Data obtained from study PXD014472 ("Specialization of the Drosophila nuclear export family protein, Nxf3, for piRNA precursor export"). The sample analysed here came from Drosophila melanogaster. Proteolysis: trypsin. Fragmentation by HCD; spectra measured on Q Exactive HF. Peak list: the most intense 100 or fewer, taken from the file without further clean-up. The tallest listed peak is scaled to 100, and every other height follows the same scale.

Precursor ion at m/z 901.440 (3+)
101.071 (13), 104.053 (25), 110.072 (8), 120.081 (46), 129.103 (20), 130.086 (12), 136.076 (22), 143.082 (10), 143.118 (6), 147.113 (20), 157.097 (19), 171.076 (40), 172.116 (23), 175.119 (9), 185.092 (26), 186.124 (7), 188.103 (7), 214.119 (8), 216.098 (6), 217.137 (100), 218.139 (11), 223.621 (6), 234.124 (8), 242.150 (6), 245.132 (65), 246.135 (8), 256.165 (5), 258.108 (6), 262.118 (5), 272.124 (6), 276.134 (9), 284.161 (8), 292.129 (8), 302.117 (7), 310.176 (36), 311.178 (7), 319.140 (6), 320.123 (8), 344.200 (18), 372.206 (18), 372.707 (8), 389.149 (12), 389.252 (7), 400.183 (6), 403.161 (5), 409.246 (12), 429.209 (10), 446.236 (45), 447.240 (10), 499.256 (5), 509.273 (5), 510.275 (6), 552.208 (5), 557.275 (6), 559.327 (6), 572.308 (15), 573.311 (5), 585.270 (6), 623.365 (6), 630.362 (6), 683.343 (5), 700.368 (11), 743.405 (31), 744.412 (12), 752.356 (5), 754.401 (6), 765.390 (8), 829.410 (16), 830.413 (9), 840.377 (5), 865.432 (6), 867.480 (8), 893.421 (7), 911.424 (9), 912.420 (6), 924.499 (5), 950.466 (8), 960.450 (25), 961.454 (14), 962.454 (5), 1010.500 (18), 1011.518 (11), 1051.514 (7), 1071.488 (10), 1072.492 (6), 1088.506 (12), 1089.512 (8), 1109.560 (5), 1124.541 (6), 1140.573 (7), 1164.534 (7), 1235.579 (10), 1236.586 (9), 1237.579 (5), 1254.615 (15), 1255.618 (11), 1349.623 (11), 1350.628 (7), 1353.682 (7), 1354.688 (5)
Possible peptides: {"MLVATTHLGSENVNFQMEQYVYK": "99%"}
Monoisotopic mass: 2701.2880 Da
Intensity explained: 59%
Cleavages seen: 16 of 22
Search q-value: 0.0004
Measured neutral mass: 2701.298 Da
Annotated peaks:
y_1: 147.113
y_2: 310.176
y_3: 409.246
y_4: 572.308
y_5: 700.368
y_6: 829.410
y_7: 960.450
y_8: 1088.506
y_9: 1235.579
y_10: 1349.623
b_2: 245.132
b_3: 344.200
b_8: 867.480
b_9: 924.499
b_11: 1140.573
b_12: 1254.615
b_13: 1353.682
y_1-H2O: 129.103
y_1-NH3: 130.086
y_5-NH3: 683.343
y_8-NH3: 1071.488
a_2: 217.137
int NV-CO: 186.124
int NV: 214.119
int NF-CO: 234.124
int EQ: 258.108
int NF: 262.118
int FQ: 276.134
int QY: 292.129
int QME: 389.149
int MEQY: 552.208
imm. Q: 101.071
imm. M: 104.053
imm. H: 110.072
imm. F: 120.081
imm. Y: 136.076
a_2+i: 218.139
b_2+i: 246.135
y_2+i: 311.178
y_4+i: 573.311
y_6+i: 830.413
y_7+i: 961.454
y_7+2i: 962.454
y_8-NH3+i: 1072.492
y_8+i: 1089.512
y_9+i: 1236.586
y_9+2i: 1237.579
b_12+i: 1255.618
y_10+i: 1350.628
b_13+i: 1354.688